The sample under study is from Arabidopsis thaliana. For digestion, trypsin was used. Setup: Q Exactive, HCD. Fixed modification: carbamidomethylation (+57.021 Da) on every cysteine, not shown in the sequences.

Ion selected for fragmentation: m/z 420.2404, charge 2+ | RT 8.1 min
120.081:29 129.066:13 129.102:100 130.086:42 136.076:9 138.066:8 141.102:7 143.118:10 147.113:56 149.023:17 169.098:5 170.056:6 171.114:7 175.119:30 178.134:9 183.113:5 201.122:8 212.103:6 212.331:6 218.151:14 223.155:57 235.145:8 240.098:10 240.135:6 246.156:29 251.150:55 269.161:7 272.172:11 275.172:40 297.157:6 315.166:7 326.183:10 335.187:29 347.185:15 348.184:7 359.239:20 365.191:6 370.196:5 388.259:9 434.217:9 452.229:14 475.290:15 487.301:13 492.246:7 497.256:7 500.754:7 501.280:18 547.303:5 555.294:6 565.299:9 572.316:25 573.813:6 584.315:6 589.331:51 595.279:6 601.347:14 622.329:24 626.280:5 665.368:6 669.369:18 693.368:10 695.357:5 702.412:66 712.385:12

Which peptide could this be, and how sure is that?
  HLNSIGAK - near certain

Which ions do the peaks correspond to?
129.102 is y1-H2O, 702.412 is y7, 223.155 is a2, 147.113 is y1, 251.150 is b2, 589.331 is y6, 130.086 is y1-NH3, 275.172 is y3, 622.329 is b6, 347.185 is b7^2, 475.290 is y5, 218.151 is y2, 452.229 is b4, 129.066 is int. GA, 143.118 is int. IG-CO, 693.368 is b7, 434.217 is b4-H2O, 388.259 is y4, 565.299 is b5, 201.122 is y2-NH3, 315.166 is int. LNS, 171.114 is int. IG, 297.157 is int. LNS-H2O, 365.191 is b3, 665.368 is a7, 547.303 is b5-H2O

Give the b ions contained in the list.
b2, b3, b4, b5, b6 and b7.